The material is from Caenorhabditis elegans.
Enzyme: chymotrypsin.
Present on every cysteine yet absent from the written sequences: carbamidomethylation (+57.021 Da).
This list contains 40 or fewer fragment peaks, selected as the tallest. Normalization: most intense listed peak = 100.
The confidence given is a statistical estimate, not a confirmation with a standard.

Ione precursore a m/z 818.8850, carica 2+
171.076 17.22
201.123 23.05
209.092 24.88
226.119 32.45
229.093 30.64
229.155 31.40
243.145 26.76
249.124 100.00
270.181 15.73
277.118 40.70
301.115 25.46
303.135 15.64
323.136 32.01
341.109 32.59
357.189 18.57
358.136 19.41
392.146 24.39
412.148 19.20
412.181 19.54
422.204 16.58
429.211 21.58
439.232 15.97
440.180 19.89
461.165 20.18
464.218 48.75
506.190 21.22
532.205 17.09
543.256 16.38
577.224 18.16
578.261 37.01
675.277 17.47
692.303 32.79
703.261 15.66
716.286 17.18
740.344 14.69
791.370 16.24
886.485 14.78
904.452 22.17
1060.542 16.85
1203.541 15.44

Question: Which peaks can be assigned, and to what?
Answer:
464.218: y4
578.261: y5 +N
692.303: y6 +N
791.370: y7 +V
904.452: y8 +I
1060.542: y10 +GV
277.118: b2 +FE
392.146: b3 +D
506.190: b4 +N
577.224: b5 +A
675.277: y6-NH3
716.286: b7-NH3
249.124: a2
229.093: internal NN
243.145: internal NK
270.181: internal GVI
301.115: internal DNA
357.189: internal NNK
358.136: internal DNAG
429.211: internal NKGE

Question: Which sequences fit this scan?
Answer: FEDNAGVIVNNKGEM
Match confidence: 99%

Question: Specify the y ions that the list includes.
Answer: y4, y5, y6, y7, y8 and y10.